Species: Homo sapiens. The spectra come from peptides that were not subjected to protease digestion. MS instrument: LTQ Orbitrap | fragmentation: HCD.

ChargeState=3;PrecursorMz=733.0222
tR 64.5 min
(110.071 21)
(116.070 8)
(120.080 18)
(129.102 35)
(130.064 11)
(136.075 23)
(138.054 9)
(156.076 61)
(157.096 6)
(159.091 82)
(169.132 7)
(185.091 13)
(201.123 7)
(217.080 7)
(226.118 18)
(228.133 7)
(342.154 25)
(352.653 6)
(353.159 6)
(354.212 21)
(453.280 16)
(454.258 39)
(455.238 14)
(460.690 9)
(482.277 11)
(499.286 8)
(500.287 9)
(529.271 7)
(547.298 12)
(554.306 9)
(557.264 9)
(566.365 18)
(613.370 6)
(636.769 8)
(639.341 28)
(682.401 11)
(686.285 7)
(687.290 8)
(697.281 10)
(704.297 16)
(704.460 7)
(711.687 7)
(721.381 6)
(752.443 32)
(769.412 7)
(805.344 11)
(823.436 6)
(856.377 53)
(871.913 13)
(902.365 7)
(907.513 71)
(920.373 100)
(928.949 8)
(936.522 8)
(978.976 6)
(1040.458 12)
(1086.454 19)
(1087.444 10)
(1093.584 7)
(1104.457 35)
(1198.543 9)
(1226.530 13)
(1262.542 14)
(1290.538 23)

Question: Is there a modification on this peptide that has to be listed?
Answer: Yes, as follows: oxidation on M6.

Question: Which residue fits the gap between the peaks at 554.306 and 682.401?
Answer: They sit 128.095 apart, and that matches lysine (K) (residue mass 128.095).

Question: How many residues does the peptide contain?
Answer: Peptide length = 18 residues.

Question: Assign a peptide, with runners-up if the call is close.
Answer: {"DGRDIM[Oxidation]TDPSWPQKVIWH": 0.99}

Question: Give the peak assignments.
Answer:
110.071  H immonium
156.076  y1
157.096  internal PS-CO
159.091  W immonium
185.091  internal PS
217.080  internal TD
226.118  internal PQ
342.154  y2
352.653  b6²⁺
354.212  internal PQK
453.280  internal PQKV
454.258  y7²⁺
455.238  y3
460.690  b8²⁺
529.271  a5
547.298  y8²⁺
554.306  y4
557.264  b5
566.365  internal PQKVI
636.769  b11-H2O²⁺
639.341  y10²⁺
682.401  y5
686.285  b6-H2O
704.297  b6
711.687  precursor-CH4SO³⁺
752.443  internal PQKVIW
805.344  b7
856.377  b8-CH4SO
871.913  b15²⁺
902.365  b8-H2O
907.513  y7
920.373  b8
1040.458  b10-CH4SO
1086.454  b10-H2O
1087.444  b10-NH3
1093.584  y8
1104.457  b10
1226.530  b11-CH4SO
1262.542  a11
1290.538  b11

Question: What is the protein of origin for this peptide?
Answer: Collagen alpha-1(XV) chain (COL15A1, P39059), residues 1308 to 1325.

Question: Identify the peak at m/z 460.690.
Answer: m/z 460.690 is assigned as b8²⁺, that is, the first 8 residues (DGRDIMTD), charge 2+.

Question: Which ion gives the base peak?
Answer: Ion b8 is the peak at m/z 920.373: the first 8 residues (DGRDIMTD), charge 1+.

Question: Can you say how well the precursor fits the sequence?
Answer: Theory gives m/z 733.0214; the error is then +1.2 ppm.